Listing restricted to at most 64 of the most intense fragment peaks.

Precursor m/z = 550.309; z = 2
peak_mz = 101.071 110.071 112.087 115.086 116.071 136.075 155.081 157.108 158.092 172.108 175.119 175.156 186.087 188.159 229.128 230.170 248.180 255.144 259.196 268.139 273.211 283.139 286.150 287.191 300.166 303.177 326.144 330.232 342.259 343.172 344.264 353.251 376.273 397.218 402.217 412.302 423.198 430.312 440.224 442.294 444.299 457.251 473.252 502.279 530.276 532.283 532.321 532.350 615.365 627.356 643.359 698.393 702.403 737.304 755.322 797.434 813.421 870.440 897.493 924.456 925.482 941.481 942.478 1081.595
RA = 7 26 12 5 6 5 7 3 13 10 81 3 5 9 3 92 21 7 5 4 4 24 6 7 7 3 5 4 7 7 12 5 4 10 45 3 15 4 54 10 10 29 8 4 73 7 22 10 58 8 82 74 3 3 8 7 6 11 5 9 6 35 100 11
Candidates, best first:
  [TMT6plex]-GDAGIPGQR [firm]
Mods: a TMT 6/10/11-plex tag on the N-terminus
Elemental formula: C43[13C]4H79N14[15N]O15
Backbone bonds with an ion: 7 of 8
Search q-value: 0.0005
Observed mass: 1098.603 Da
What each peak is: imm Q (101.071), imm R-NH3 (112.087), internal PG (155.081), y1-H2O+ (157.108), y1-NH3+ (158.092), y1+ (175.119), internal GQ (186.087), y4++ (229.128), intact tag (230.170), a1+ (259.196), internal PGQ (283.139), y2-NH3+ (286.150), b1+ (287.191), y2+ (303.177), y3-NH3+ (343.172), b2+ (402.217), y4-NH3+ (440.224), y4+ (457.251), b3+ (473.252), a4+ (502.279), b4+ (530.276), a5+ (615.365), y6+ (627.356), b5+ (643.359), y7+ (698.393), b7+ (797.434), y8+ (813.421)

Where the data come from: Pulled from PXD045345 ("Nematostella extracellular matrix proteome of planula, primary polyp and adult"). The material is from Nematostella vectensis. Digestion: trypsin. These spectra were measured on Q Exactive.